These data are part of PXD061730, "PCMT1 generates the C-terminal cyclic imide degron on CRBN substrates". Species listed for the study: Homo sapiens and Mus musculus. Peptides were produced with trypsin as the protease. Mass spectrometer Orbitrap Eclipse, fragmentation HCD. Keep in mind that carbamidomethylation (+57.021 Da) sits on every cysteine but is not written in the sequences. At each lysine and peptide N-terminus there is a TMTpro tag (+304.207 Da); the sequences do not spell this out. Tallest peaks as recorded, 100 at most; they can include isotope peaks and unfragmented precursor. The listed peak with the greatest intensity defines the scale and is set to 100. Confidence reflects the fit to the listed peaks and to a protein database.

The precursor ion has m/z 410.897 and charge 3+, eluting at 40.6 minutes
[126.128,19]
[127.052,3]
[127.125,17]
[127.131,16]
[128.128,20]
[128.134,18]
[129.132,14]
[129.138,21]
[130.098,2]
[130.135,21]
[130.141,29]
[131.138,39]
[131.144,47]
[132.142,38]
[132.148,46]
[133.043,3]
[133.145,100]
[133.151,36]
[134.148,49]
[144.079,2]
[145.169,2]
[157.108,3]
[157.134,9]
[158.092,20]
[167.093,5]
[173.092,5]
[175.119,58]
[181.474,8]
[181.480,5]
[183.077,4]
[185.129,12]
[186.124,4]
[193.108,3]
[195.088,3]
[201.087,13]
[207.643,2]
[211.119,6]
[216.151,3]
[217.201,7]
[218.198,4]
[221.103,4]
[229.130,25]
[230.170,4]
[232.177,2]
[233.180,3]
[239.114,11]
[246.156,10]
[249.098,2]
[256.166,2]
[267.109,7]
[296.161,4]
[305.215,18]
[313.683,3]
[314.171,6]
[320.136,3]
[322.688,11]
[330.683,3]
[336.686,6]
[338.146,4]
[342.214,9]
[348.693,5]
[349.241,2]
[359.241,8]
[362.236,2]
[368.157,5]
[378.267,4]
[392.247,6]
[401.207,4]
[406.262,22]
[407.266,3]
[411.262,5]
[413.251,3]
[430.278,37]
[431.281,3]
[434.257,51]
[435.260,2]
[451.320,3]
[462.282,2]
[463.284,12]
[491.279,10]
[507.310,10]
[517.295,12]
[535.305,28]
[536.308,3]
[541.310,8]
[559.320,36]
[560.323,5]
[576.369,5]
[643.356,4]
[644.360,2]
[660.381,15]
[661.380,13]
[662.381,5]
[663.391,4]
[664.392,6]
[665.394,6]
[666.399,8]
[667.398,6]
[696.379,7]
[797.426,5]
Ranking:
- ETHEALAR, probability 99%
Calculated mass: 1229.6689 Da | Intensity explained: 83% | Observed mass: 1229.669 Da
Fragment matches: 175.119 -> y1; 246.156 -> y2; 359.241 -> y3; 430.278 -> y4; 559.320 -> y5; 696.379 -> y6; 348.693 -> y6 2+; 797.426 -> y7; 434.257 -> b1; 535.305 -> b2; 336.686 -> b3 2+; 401.207 -> b4 2+; 157.108 -> y1-H2O; 158.092 -> y1-NH3; 229.130 -> y2-NH3; 342.214 -> y3-NH3; 413.251 -> y4-NH3; 541.310 -> y5-H2O; 517.295 -> b2-H2O; 406.262 -> a1; 507.310 -> a2; 157.134 -> AL-CO internal; 173.092 -> EA-CO internal; 183.077 -> EA-H2O internal; 185.129 -> AL internal; 201.087 -> EA internal; 211.119 -> TH-CO internal; 221.103 -> TH-H2O internal; 239.114 -> TH internal; 249.098 -> HE-H2O internal; 256.166 -> ALA internal; 267.109 -> HE internal; 296.161 -> EAL-H2O internal; 314.171 -> EAL internal; 320.136 -> HEA-H2O internal; 338.146 -> HEA internal; 368.157 -> THE internal; 305.215 -> whole tag; 126.128 -> reporter ion; 127.125 -> reporter ion; 127.131 -> reporter ion; 128.128 -> reporter ion; 128.134 -> reporter ion; 129.132 -> reporter ion; 129.138 -> reporter ion; 130.135 -> reporter ion; 130.141 -> reporter ion; 131.138 -> reporter ion; 131.144 -> reporter ion; 132.142 -> reporter ion; 132.148 -> reporter ion; 133.145 -> reporter ion; 133.151 -> reporter ion; 134.148 -> reporter ion; 407.266 -> a1 isotope; 431.281 -> y4 isotope; 435.260 -> b1 isotope; 536.308 -> b2 isotope; 560.323 -> y5 isotope